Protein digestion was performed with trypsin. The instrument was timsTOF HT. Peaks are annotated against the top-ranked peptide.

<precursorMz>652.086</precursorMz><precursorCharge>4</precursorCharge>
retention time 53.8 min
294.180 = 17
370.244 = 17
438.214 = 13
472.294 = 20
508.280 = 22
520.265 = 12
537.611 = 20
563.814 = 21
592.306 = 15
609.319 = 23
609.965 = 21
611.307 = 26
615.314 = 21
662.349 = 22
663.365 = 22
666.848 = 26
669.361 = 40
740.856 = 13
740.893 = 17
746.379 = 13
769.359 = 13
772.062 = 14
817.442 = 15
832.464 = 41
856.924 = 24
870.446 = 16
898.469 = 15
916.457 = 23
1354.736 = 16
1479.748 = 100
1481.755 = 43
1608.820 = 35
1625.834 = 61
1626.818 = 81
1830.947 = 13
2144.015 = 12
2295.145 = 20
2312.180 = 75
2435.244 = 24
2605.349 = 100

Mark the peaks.
y2 294.18, b4 370.24, y7^2+ 438.21, y4 508.28, y5-NH3 592.31, y5 609.32, b6 662.35, y11^2+ 666.85, y6 746.38, b8 832.46, y12 1479.75, y13-H2O 1608.82, y13 1626.82, b20-NH3 2295.15, b20 2312.18, y20 2435.24, precursor 2605.35

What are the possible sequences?
GLKAEYLGFFFTKVEEHTVDFK (secure, 99%)

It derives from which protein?
ParA family protein (D1632_00220, A0A3M7LEZ6), residues 170 to 191.

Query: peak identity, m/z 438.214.
m/z 438.214 is y7^2+: the last 7 residues (EHTVDFK), charge 2+.

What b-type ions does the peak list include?
b4, b6, b8 and b20.

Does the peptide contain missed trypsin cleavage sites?
Yes: after K3 and K13 (2 in all).